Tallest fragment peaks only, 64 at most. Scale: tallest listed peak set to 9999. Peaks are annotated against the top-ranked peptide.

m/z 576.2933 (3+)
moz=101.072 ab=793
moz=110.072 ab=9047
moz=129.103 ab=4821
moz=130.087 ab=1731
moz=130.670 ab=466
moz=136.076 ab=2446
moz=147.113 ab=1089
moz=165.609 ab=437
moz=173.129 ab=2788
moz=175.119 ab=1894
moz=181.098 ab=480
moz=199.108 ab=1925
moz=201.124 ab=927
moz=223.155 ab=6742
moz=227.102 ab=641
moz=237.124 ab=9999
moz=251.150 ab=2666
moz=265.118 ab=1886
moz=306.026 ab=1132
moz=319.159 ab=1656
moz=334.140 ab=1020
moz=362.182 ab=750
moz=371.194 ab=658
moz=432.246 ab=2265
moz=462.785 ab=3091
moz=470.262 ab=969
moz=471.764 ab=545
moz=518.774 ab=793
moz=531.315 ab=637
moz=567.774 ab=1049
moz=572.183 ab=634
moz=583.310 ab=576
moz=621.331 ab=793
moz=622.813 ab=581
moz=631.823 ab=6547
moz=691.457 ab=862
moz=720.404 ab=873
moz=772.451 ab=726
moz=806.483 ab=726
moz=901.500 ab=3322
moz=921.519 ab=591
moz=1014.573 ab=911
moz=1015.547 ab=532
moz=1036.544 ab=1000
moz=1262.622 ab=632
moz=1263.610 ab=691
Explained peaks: y1 +K = 147.11, y5 = 691.46, y6 +D = 806.48, y7 +D = 921.52, y8 +D = 1036.54, y8^2 = 518.77, y10 +PE = 1262.62, y10^2 = 631.82, b2 +TY = 265.12, y1-18 = 129.10, y1-17 = 130.09, y10-18^2 = 622.81, b3-18 = 334.14, a2 = 237.12, int PEDDD = 572.18, Y immonium = 136.08
Candidate: TYSLPEDDDFIKRK
Confidence: 99%
Chemical formula: C77H119N19O26
Monoisotopic mass: 1725.8574 Da
Precursor mass error: +0.4 ppm
Explained intensity: 41%
From protein: Coiled-coil domain-containing protein 93 (CCDC93, Q567U6)
Observed mass: 1725.858 Da
Order not shown by the fragments: T1-Y2, S3-L4, P5-E6, F10-R13
Looks chimeric with: HIEIQVLGDK/2 at m/z 576.32, with b2 = 251.15, y3 = 319.16, y4 = 432.25, y5 = 531.32, b5 = 621.33, b6 = 720.40, y7 = 772.45, y8 = 901.50

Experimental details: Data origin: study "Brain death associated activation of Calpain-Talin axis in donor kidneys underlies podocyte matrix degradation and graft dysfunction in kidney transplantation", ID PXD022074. Sample organism: Homo sapiens. Sample conditions: run type: fraction series; material: kidney cortex biopsy, pooled; fraction: gel slice 10. The enzyme used for digestion was trypsin. Spectrometer: Q Exactive HF.